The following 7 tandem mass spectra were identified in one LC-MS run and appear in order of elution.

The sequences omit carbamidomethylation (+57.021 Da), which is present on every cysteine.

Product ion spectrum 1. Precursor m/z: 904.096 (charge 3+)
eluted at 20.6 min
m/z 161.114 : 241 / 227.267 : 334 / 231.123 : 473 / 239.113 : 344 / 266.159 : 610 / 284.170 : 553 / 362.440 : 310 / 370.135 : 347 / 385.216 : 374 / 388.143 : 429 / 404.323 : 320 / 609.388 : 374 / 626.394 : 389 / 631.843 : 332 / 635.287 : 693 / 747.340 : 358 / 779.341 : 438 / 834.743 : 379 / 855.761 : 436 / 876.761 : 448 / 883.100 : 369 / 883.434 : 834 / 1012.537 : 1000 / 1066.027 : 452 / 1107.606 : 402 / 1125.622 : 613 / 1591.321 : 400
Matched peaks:
m/z 284.170: y2 +HK
m/z 385.216: y3 +T
m/z 626.394: y5 +KL
m/z 1012.537: y8 +EQE
m/z 1125.622: y9 +I
m/z 631.843: y10++ +H
m/z 388.143: b5
m/z 266.159: y2-H2O
m/z 1107.606: y9-H2O
m/z 370.135: b5-H2O
m/z 635.287: b7-H2O
m/z 239.113: internal TH
Leading candidate: GSAGDKHETALSM[+15.9949]M[+15.9949]HIEQEKLTHK - fairly high, 90%
From protein: GreA/GreB family elongation factor (Fjoh_2250, A5FHN8) | Protein's organism: Flavobacterium johnsoniae

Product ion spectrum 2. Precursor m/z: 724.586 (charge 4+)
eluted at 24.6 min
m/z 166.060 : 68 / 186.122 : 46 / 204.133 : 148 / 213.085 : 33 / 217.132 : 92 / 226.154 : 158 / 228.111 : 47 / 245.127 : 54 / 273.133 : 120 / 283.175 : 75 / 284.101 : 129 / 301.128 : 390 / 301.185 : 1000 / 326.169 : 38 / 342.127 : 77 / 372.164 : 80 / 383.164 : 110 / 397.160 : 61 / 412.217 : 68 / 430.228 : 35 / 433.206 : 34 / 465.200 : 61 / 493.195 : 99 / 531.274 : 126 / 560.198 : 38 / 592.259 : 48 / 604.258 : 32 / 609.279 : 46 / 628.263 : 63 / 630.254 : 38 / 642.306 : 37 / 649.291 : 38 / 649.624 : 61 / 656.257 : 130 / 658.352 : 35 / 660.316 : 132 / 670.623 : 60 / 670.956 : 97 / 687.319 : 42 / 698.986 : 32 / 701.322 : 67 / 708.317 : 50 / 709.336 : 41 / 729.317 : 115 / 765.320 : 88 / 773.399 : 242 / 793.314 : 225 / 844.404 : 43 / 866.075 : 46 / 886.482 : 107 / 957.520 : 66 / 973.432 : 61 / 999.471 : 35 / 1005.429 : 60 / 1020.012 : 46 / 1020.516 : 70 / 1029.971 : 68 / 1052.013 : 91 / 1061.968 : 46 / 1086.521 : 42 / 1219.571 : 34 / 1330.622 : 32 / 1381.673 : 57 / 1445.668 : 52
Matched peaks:
m/z 204.133: y2 +GK
m/z 301.185: y3 +P
m/z 430.228: y4 +E
m/z 531.274: y5 +T
m/z 660.316: y6 +E
m/z 773.399: y7 +L
m/z 886.482: y8 +L
m/z 957.520: y9 +A
m/z 1219.571: y11 +DM[+15.9949]
m/z 1445.668: y13 +PE
m/z 1052.013: y19++
m/z 301.128: b2 +YH
m/z 372.164: b3 +A
m/z 656.257: b5 +M[+15.9949]H
m/z 793.314: b6 +H
m/z 397.160: b6++
m/z 1005.429: b17++
m/z 670.623: b17+++
m/z 1061.968: b18++ +L
m/z 708.317: b18+++
m/z 186.122: y2-H2O
m/z 283.175: y3-H2O
m/z 412.217: y4-H2O
m/z 642.306: y6-H2O
m/z 1330.622: y12-H2O
m/z 1381.673: y13-CH4SO
m/z 1020.012: y19-CH4SO++
m/z 592.259: b5-CH4SO
m/z 729.317: b6-CH4SO
m/z 973.432: b8-CH4SO
m/z 604.258: b10-H2O++
m/z 273.133: a2
m/z 628.263: a5
m/z 765.320: a6
m/z 217.132: internal PF-CO
m/z 226.154: internal PK
m/z 245.127: internal PF
m/z 342.127: internal PED
m/z 433.206: internal PFTS
m/z 493.195: internal HAM[+15.9949]H
m/z 560.198: internal PEDM[+15.9949]A
m/z 658.352: internal PFTSPK
m/z 670.956: b17+++ iso1
m/z 1020.516: y19-CH4SO++ iso1
Leading candidate: YHAM[+15.9949]HHPFTSPKPEDM[+15.9949]ALLETEPGK - high, 99%
From protein: Aspartate--tRNA ligase (aspS, A5FKJ2) | Protein's organism: Flavobacterium johnsoniae

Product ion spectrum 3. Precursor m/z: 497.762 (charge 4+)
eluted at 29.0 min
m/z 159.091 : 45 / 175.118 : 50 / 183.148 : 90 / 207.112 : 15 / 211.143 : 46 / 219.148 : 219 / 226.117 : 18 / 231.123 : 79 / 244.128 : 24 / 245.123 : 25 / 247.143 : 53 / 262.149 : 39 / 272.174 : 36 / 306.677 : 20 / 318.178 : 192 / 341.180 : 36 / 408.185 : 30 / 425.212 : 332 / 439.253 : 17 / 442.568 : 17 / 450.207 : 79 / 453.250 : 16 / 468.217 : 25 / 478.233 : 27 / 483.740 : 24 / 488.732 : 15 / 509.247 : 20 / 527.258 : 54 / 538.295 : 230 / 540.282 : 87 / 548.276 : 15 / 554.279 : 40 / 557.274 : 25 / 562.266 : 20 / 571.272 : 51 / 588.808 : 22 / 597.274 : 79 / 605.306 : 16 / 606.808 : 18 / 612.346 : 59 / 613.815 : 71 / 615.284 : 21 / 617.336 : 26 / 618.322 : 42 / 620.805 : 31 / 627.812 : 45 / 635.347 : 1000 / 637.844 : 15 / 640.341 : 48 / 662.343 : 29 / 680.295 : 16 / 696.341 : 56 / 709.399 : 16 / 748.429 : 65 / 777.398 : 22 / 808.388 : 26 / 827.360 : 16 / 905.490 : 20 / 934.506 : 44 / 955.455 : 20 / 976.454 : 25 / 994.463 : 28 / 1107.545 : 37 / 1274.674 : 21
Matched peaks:
m/z 175.118: y1 +R
m/z 262.149: y2 +S
m/z 425.212: y3 +Y
m/z 538.295: y4 +L
m/z 635.347: y5 +P
m/z 318.178: y5++
m/z 748.429: y6 +I
m/z 934.506: y7 +W
m/z 1274.674: y10 +PDK
m/z 637.844: y10++
m/z 247.143: b2 +VF
m/z 620.805: b10++
m/z 605.306: b15+++
m/z 245.123: y2-NH3
m/z 408.185: y3-NH3
m/z 617.336: y5-H2O
m/z 618.322: y5-NH3
m/z 696.341: b6-H2O
m/z 219.148: a2
m/z 183.148: internal IP-CO
m/z 211.143: internal IP
m/z 244.128: internal DK
m/z 341.180: internal PDK
m/z 468.217: internal SDKH
m/z 527.258: internal PDKW
m/z 640.341: internal PDKWI
m/z 159.091: Imm-W
Leading candidate: VFSDKHPDKWIPLYSR - high, 99%
From protein: Kynurenine 3-monooxygenase (kmo, A5FMP6) | Protein's organism: Flavobacterium johnsoniae

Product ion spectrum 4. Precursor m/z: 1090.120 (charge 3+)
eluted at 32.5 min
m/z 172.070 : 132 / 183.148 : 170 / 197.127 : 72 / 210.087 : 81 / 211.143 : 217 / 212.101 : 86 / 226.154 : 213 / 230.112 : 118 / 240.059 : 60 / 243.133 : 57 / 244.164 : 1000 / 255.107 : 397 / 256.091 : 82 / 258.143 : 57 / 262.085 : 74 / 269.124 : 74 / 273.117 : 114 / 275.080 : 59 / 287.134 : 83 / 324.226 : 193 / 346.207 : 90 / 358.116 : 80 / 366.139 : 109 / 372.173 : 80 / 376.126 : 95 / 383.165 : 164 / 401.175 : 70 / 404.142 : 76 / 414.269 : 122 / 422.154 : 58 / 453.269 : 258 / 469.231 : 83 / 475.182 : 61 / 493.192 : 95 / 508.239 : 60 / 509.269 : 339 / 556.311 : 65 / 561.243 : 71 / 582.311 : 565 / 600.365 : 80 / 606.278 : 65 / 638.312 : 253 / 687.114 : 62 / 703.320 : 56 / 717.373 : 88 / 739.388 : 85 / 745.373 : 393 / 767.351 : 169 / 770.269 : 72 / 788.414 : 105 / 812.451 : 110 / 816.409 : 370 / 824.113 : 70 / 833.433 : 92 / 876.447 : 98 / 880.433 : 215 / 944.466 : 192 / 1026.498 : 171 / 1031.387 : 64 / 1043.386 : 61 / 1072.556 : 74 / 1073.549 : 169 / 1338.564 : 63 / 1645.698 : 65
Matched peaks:
m/z 244.164: y2 +PK
m/z 414.269: y4 +GL
m/z 600.365: y6 +SV
m/z 876.447: y8 +M[+15.9949]E
m/z 1645.698: y14
m/z 172.070: b2 +NG
m/z 273.117: b3 +T
m/z 401.175: b4 +Q
m/z 226.154: y2-H2O
m/z 812.451: y8-CH4SO
m/z 255.107: b3-H2O
m/z 256.091: b3-NH3
m/z 383.165: b4-H2O
m/z 269.124: internal GTQ-H2O
m/z 287.134: internal GTQ
m/z 358.116: internal CTN-H2O
m/z 376.126: internal CTN
Leading candidate: NGTQLECTNCTACIDECDHIM[+15.9949]ESVGLPK - fairly high, 90%
From protein: 4Fe-4S ferredoxin, iron-sulfur binding domain protein (Fjoh_2539, A5FGW2) | Protein's organism: Flavobacterium johnsoniae

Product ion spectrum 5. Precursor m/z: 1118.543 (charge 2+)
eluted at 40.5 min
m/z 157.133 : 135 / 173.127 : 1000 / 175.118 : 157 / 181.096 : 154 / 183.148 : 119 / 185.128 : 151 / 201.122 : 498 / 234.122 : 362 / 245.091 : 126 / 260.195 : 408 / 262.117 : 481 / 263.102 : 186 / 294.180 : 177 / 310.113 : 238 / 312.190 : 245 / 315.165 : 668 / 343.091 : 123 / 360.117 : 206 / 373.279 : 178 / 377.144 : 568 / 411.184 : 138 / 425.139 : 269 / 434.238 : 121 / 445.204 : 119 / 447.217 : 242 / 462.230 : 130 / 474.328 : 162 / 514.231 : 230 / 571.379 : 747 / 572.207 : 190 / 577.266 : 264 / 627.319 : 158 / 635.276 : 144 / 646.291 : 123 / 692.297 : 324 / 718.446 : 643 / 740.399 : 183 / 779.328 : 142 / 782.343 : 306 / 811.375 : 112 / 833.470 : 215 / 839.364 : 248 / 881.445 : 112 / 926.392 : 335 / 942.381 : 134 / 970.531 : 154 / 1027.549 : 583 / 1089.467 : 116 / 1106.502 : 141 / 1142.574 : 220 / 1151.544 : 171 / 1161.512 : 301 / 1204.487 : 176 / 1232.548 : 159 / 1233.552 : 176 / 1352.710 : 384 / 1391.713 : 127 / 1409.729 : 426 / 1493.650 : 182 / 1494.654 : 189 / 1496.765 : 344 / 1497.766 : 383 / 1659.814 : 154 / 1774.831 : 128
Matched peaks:
m/z 260.195: y2 +IK
m/z 373.279: y3 +L
m/z 474.328: y4 +T
m/z 571.379: y5 +P
m/z 718.446: y6 +F
m/z 833.470: y7 +D
m/z 970.531: y8 +H
m/z 1027.549: y9 +G
m/z 1142.574: y10 +D
m/z 1352.710: y12 +PI
m/z 1409.729: y13 +G
m/z 1496.765: y14 +S
m/z 1659.814: y15 +Y
m/z 201.122: b2 +SL
m/z 315.165: b3 +N
m/z 462.230: b4 +F
m/z 1391.713: y13-H2O
m/z 445.204: b4-NH3
m/z 173.127: a2
m/z 434.238: a4
m/z 234.122: internal NF-CO
m/z 262.117: internal NF
m/z 263.102: internal FD
m/z 294.180: internal PTL-H2O
m/z 310.113: internal DGH
m/z 312.190: internal PTL
m/z 377.144: internal NFD
m/z 425.139: internal DGHD
m/z 635.276: internal PIDGHD
m/z 1497.766: y14 iso1
Leading candidate: SLNFDYSGPIDGHDFPTLIK - high, 99%
From protein: 1-deoxy-D-xylulose-5-phosphate synthase (dxs, A5FJQ7) | Protein's organism: Flavobacterium johnsoniae

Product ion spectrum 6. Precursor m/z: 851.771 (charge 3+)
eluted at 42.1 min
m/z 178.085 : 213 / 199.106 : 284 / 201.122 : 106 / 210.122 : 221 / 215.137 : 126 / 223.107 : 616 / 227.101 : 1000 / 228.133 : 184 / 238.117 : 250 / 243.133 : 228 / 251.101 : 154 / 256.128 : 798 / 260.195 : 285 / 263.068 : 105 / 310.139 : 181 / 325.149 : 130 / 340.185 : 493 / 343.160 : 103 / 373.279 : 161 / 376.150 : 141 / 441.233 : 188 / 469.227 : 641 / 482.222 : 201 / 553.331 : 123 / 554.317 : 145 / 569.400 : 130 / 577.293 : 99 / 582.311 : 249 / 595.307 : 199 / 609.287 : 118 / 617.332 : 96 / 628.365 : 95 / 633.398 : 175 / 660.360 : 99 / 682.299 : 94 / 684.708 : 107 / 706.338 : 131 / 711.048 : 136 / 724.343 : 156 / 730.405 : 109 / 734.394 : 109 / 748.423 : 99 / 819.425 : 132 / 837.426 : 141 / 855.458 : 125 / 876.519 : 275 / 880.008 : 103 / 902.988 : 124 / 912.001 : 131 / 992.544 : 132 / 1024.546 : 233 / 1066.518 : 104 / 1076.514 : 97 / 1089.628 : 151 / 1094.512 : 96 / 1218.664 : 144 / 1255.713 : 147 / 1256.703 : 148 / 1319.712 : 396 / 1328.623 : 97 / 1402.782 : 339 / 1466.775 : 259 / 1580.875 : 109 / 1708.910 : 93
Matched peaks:
m/z 260.195: y2 +IK
m/z 373.279: y3 +L
m/z 633.398: y5 +M[+15.9949]I
m/z 748.423: y6 +D
m/z 876.519: y7 +K
m/z 1089.628: y9 +NV
m/z 1218.664: y10 +E
m/z 1319.712: y11 +T
m/z 660.360: y11++
m/z 1466.775: y12 +F
m/z 1708.910: y14 +EI
m/z 1024.546: y17++ +PEI
m/z 251.101: b2 +YS
m/z 569.400: y5-CH4SO
m/z 1255.713: y11-CH4SO
m/z 628.365: y11-CH4SO++
m/z 1402.782: y12-CH4SO
m/z 902.988: y15-NH3++
m/z 992.544: y17-CH4SO++
m/z 223.107: a2
m/z 238.117: internal PGT-H2O
m/z 256.128: internal PGT
m/z 325.149: internal ENV-H2O
m/z 340.185: internal PEI
m/z 343.160: internal ENV
m/z 376.150: internal DM[+15.9949]I
m/z 441.233: internal TPEI
m/z 469.227: internal PEIE
m/z 482.222: internal PGTPE
m/z 582.311: internal PEIEI
m/z 595.307: internal PGTPEI
Leading candidate: YSPGTPEIEIFTENVKDM[+15.9949]ILIK - high, 99%
From protein: histidine kinase (Fjoh_3461, A5FE88) | Protein's organism: Flavobacterium johnsoniae

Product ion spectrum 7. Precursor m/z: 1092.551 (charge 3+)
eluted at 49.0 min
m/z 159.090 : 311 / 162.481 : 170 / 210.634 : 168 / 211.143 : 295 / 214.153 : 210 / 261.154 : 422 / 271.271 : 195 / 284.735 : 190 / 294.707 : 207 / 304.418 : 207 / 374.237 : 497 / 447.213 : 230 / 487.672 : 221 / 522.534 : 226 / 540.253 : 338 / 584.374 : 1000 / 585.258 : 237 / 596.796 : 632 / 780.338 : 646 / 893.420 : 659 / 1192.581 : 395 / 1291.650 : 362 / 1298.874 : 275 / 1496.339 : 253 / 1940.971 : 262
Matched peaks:
m/z 261.154: y2 +NK
m/z 374.237: y3 +L
m/z 584.374: y5 +PI
m/z 780.338: b6
m/z 893.420: b7 +I
m/z 447.213: b7++
m/z 540.253: b8++ +W
m/z 1192.581: b9 +L
m/z 596.796: b9++
m/z 1291.650: b10 +V
m/z 211.143: internal LP
m/z 159.090: Imm-W
Leading candidate: HLDNHYIWLVISEGWCGDAAQILPILNK - fairly high, 90%
From protein: Thioredoxin family protein (Fjoh_0571, A5FMG8) | Protein's organism: Flavobacterium johnsoniae

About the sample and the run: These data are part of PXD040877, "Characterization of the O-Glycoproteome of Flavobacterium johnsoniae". Source organism: Flavobacterium johnsoniae UW101. Experimental condition: strain: UW101; material: soluble fraction; extract: SDS-PAGE gel bands, trypsin digest. Proteolytic enzyme: trypsin. The instrument was Orbitrap Fusion Lumos.